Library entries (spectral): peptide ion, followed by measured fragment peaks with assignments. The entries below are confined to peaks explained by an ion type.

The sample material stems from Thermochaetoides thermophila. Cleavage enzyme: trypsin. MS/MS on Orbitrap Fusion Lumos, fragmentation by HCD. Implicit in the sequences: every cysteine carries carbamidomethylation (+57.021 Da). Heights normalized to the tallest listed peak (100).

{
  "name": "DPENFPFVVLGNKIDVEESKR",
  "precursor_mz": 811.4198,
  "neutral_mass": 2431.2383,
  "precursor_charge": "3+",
  "mzs": [185.092,213.086,245.128,342.129,344.196,456.172,603.240,743.914,747.398,776.915,862.426,915.508,975.508,989.042,1046.061,1274.668,1387.751,1486.823],
  "intensities": [34,22,25,22,22,29,24,15,23,16,26,100,26,25,23,47,34,20],
  "annotation": ["a2","b2","int. FP","b3","int. PFV","b4","b5","y13++","y6","b14-H2O++","y7","y16++","y8","y17++","y18++","y11","y12","y13"]
}
Reliability: 0.99

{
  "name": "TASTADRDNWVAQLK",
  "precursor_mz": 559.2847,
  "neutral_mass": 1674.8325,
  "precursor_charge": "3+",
  "mzs": [200.103,242.114,242.186,260.124,260.197,370.245,371.229,388.256,459.293,553.282,565.309,622.823,658.342,708.866,743.376,743.873,752.382,778.894,787.900,858.483,932.408],
  "intensities": [5,3,2,3,14,3,5,4,18,3,6,5,17,20,4,7,100,3,14,2,3],
  "annotation": ["int. AQ","b3-H2O","y2-H2O","b3","y2","y3-H2O","y3-NH3","y3","y4","p-H2O+++","y9++","y10++","y11++","y12++","y13-H2O++","y13-NH3++","y13++","y14-H2O++","y14++","y7","b9"]
}
Reliability: 0.99

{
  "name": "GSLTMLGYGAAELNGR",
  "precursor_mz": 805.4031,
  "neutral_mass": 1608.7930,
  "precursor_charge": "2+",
  "mzs": [205.101,215.139,232.140,233.095,240.134,258.145,341.182,346.182,359.193,459.267,472.222,490.233,585.306,588.310,659.347,730.384,787.405,950.469,990.464,1007.490,1120.575,1251.614,1352.662],
  "intensities": [3,3,3,4,7,2,9,5,6,8,8,3,4,4,10,9,41,25,2,100,45,20,8],
  "annotation": ["int. TM-CO","int. LT","y2","int. TM","b3-H2O","b3","b4-H2O","y3","b4","y4","b5-H2O","b5","b6-H2O","y5","y6","y7","y8","y9","y10-NH3","y10","y11","y12","y13"]
}
Reliability: 0.99

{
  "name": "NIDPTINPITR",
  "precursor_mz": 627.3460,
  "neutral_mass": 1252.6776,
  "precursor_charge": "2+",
  "mzs": [199.107,200.139,211.108,228.134,276.166,326.135,343.161,426.235,456.269,486.303,513.782,600.346,713.429,814.477,893.520,911.529,1026.555],
  "intensities": [4,52,6,19,2,5,8,2,12,10,2,18,10,8,2,100,54],
  "annotation": ["int. PT","a2","b2-NH3","b2","y2","b3-NH3","b3","int. PTIN","y8++","y4","y9++","y5","y6","y7","y8-H2O","y8","y9"]
}
Reliability: 0.99